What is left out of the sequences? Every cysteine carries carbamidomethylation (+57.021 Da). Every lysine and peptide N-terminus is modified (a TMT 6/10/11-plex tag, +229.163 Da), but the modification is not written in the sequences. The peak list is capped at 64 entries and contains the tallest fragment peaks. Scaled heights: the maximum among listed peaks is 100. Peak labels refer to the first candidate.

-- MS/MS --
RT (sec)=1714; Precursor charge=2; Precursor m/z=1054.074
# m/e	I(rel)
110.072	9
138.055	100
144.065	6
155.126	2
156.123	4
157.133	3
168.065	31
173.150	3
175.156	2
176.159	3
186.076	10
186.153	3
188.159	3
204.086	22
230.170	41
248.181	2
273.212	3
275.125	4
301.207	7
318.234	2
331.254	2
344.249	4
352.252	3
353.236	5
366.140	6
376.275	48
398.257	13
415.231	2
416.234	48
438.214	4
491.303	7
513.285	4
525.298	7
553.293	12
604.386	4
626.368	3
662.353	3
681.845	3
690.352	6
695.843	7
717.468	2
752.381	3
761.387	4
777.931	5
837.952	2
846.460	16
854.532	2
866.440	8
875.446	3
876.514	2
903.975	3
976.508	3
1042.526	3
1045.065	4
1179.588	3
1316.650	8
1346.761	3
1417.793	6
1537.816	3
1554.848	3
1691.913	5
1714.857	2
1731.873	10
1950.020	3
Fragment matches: no ion series assigned
Plausible peptides: unassigned

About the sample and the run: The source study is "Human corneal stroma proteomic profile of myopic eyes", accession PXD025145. Sampled organism(s): Homo sapiens. Proteins were subjected to digestion with trypsin. The instrument was Q Exactive, and the fragmentation method was HCD.